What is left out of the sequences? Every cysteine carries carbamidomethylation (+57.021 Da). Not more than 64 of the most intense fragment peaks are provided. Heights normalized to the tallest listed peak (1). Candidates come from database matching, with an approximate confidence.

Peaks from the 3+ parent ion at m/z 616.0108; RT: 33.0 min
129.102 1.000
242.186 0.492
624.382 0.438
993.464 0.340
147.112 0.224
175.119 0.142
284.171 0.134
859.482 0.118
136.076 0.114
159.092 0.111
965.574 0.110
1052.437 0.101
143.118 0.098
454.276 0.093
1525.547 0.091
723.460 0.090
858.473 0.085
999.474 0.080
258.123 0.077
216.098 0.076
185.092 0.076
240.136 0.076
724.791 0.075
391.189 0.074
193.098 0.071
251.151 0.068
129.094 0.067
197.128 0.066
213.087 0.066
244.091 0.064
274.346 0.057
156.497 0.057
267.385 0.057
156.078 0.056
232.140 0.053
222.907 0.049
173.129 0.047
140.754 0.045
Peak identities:
mz,ion
147.112,y1
284.171,y2
454.276,y4
624.382,y6
965.574,y9
859.482,y16++
129.102,y1-H2O
213.087,b2-NH3
993.464,b9-NH3
Peptide call: QTTINHSVELVGIGLHK - good, 90%
Modified residues: none | Explained intensity: 49% | Bond coverage: 6 of 16 | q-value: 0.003 | Protein match: UDP-3-O-acyl-N-acetylglucosamine deacetylase (lpxC, O25692) | Position in protein: 3-19 | Order not shown by the fragments: T2-V8, E9-V11, G12-I13, G14-L15

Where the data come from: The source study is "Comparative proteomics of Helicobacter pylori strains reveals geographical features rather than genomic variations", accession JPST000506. Sample details: organism: Helicobacter pylori. Digestion of the proteins employed trypsin.